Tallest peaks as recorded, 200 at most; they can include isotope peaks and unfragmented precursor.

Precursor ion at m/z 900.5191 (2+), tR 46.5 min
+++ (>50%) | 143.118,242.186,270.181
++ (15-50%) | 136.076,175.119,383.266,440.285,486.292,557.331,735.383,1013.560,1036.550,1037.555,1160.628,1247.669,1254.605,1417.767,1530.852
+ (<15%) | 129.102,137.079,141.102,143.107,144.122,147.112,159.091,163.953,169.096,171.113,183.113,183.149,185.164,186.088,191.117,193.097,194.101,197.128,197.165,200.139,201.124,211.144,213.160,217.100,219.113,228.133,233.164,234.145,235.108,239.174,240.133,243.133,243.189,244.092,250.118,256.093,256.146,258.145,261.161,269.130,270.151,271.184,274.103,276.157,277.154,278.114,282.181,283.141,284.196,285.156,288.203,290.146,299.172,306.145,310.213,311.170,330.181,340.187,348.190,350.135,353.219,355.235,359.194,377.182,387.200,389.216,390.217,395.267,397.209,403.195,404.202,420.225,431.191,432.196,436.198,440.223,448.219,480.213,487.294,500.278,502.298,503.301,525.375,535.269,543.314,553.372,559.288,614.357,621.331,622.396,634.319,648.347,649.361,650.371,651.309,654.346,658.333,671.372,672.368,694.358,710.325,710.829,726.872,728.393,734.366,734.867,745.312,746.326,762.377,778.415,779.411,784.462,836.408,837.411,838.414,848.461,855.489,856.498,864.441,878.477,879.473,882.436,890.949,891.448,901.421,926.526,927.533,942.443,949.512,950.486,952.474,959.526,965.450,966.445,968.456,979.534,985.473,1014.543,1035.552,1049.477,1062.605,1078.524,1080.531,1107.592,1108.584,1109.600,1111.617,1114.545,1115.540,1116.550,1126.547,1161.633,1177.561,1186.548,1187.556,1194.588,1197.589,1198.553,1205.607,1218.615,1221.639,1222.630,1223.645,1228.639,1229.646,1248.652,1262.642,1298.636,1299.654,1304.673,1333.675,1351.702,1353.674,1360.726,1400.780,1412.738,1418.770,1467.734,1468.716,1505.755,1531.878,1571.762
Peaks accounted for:
  147.112 y1
  276.157 y2
  486.292 y4
  557.331 y5
  671.372 y6
  784.462 y7
  855.489 y8
  926.526 y9
  1013.560 y10
  1160.628 y11
  1247.669 y12
  1417.767 y14
  1530.852 y15
  171.113 b1
  270.181 b2
  383.266 b3
  440.285 b4
  553.372 b5
  129.102 y1-H2O
  258.145 y2-H2O
  654.346 y6-NH3
  622.396 b6-H2O
  143.118 a1
  242.186 a2
  525.375 a5
  141.102 int AP-CO
  169.096 int AP
  183.113 int LS-H2O
  183.149 int PI-CO
  185.164 int VL-CO
  186.088 int NA
  200.139 int LN-CO
  201.124 int LS
  211.144 int PI
  213.160 int VL
  228.133 int LN
  235.108 int SF
  243.133 int IE
  282.181 int API
  283.141 int NAP
  284.196 int LGL
  299.172 int ALN
  306.145 int FSA
  330.181 int LSF-H2O
  340.187 int PIE
  348.190 int LSF
  377.182 int FSAA
  144.122 a1 13C
  243.189 a2 13C
  271.184 b2 13C
  487.294 y4 13C
  856.498 y8 13C
  927.533 y9 13C
  1161.633 y11 13C
  1418.770 y14 13C
Best match: [Carbamidomethyl]-LVLGLSFSAALNAPIEK
Probability correct: 85%
Modified residues: carbamidomethylation on the N-terminus
Chemical formula: C83H138N20O24
Calculated mass: 1799.0193 Da
Precursor error: +2.4 ppm
Matched intensity: 47%
Backbone bonds with an ion: 15 of 16
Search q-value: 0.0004
Protein: Methylcrotonoyl-CoA carboxylase beta chain, mitochondrial (MCCC2, Q9HCC0)
Residues: 539-555
Organism: Homo sapiens
Precursor neutral mass: 1799.024 Da
Order not shown by the fragments: P14-I15

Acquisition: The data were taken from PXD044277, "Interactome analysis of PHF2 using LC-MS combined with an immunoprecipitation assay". The sample was prepared from Homo sapiens. Sample conditions: strain: HepG2; material: cells; genotype: overexpression of Flag/SBP-tagged PHF2; extract: streptavidin affinity pull-down; treatment: bait: Flag/SBP-PHF2. The protein sample was treated with trypsin for digestion. Spectra were acquired by HCD fragmentation; the instrument was Q Exactive.